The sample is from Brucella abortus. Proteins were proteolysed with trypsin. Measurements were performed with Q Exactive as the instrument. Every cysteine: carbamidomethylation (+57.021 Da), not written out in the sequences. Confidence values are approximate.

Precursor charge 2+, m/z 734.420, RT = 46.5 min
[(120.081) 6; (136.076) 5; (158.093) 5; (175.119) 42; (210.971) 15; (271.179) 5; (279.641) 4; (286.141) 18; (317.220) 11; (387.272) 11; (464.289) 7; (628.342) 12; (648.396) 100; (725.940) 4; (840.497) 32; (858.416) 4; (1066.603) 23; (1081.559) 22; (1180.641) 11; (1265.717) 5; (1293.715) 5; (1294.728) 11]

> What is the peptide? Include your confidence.
GDLVSRPINEVLR, probability 0.99

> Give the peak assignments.
ion	m/z
y1	175.119
y3	387.272
y7	840.497
y11^2+	648.396
b3	286.141
b6	628.342
b10	1081.559
b11	1180.641
b12	1293.715
y1-NH3	158.093
y2-NH3	271.179
y9-NH3	1066.603
a12	1265.717

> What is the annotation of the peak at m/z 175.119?
m/z 175.119 is identified as y1, representing the last residue (R), charge 1+.

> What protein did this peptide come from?
Ribosomal protein uS12 methylthiotransferase RimO (rimO, Q577W6), residues 159 to 171.

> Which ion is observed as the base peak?
m/z 648.396 is labelled y11^2+, which refers to the last 11 residues (LVSRPINEVLR), charge 2+.